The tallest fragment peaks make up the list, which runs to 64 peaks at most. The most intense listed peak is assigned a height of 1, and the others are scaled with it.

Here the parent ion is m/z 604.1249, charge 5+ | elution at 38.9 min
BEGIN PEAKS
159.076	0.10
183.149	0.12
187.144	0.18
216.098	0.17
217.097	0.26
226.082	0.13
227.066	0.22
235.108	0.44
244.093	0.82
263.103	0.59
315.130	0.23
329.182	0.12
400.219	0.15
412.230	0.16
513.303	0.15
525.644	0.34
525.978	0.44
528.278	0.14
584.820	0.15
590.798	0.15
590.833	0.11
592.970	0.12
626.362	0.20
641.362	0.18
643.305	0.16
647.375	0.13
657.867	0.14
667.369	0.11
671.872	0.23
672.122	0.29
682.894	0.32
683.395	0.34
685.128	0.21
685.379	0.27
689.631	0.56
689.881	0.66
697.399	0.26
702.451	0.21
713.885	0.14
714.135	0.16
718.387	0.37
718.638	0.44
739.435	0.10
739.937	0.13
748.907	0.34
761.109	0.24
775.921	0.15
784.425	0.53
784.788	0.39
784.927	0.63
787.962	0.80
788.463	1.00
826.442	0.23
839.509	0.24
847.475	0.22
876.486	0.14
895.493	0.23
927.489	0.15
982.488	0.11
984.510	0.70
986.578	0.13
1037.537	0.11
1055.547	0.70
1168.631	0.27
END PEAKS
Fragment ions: {"702.451": "y6", "839.509": "y7", "986.578": "y8", "590.833": "y10^2", "647.375": "y11^2", "682.894": "y12^2", "739.435": "y13^2", "787.962": "y14^2", "525.644": "y14^3", "263.103": "b2", "235.108": "a2", "525.978": "y14^3 M+1", "683.395": "y12^2 M+1", "739.937": "y13^2 M+1", "788.463": "y14^2 M+1"}
Putative IDs:
1. FDAGSGMATIRHPTPLALGHFHTVTLLR - highly likely
PTMs: none
Theoretical neutral mass: 3015.5865 Da
Precursor mass error: +0.5 ppm
Bond coverage: 9 of 27
Taxon: Homo sapiens
Residues whose order the peaks leave open: F1-D2, A3-T14, G19-H20, T23-R28
Probable co-eluting peptide: DQASQLLAGTEATLGHAK [z=3] - b2 244.093, b3 315.130, y4 412.230, y6 626.362, b6 643.305, y7 697.399, y8 826.442, y9 927.489, y10 984.510, y11 1055.547, y12 1168.631

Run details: Species: Homo sapiens. Conditions of this sample: material: post mortem brain cortex. The protein sample was treated with trypsin for digestion. The instrument in this experiment was Orbitrap Fusion Lumos; ions were fragmented by HCD.